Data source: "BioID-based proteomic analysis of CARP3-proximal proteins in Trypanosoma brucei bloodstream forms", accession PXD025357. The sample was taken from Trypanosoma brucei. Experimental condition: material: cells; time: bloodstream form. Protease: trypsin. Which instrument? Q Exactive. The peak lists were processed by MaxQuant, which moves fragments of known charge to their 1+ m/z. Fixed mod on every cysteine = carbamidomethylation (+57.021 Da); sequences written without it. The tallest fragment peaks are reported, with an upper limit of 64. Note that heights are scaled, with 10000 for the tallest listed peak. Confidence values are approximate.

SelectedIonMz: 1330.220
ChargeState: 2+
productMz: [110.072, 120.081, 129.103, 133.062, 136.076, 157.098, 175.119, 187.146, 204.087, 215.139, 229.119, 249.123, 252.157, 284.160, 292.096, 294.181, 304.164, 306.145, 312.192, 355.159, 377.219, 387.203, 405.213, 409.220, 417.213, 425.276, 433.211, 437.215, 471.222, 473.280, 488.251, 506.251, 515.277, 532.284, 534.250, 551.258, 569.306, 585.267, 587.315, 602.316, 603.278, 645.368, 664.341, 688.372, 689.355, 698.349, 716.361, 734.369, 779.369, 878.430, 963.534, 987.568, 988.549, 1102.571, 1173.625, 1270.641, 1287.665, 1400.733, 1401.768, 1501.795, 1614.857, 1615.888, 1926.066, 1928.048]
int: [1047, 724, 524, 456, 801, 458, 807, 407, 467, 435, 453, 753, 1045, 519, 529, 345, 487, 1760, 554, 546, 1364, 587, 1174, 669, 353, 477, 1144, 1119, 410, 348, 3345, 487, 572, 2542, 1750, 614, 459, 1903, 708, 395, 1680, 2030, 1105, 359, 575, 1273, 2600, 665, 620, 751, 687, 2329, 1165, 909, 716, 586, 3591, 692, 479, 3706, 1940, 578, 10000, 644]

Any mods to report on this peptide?
No.

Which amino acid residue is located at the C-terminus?
Arginine, R.

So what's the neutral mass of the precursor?
Evaluating 2 × (m/z − 1.00728) gives 2658.425 Da.

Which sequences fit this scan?
1. TFGVESIPTLITINADTGAIIGTQAR - very strong, 99%

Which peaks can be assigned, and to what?
imm. F 120.081
internal GV-CO 129.103
internal GV 157.098
y1 175.119
internal TL 215.139
internal VE 229.119
b2 249.123
internal IPT-H2O 294.181
internal FGV 304.164
b3 306.145
internal IPT 312.192
a4 377.219
b4-H2O 387.203
b4 405.213
internal IPTL 425.276
internal FGVE 433.211
y5 532.284
b5 534.250
b6-H2O 603.278
y6 645.368
b7-H2O 716.361
b7 734.369
y19²⁺ 963.534
y10 987.568
y12 1173.625
y13-NH3 1270.641
y13 1287.665
y14 1400.733
y15 1501.795
y19 1926.066

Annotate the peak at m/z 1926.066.
That's y19 at m/z 1926.066, in other words the last 19 residues (PTLITINADTGAIIGTQAR), charge 1+.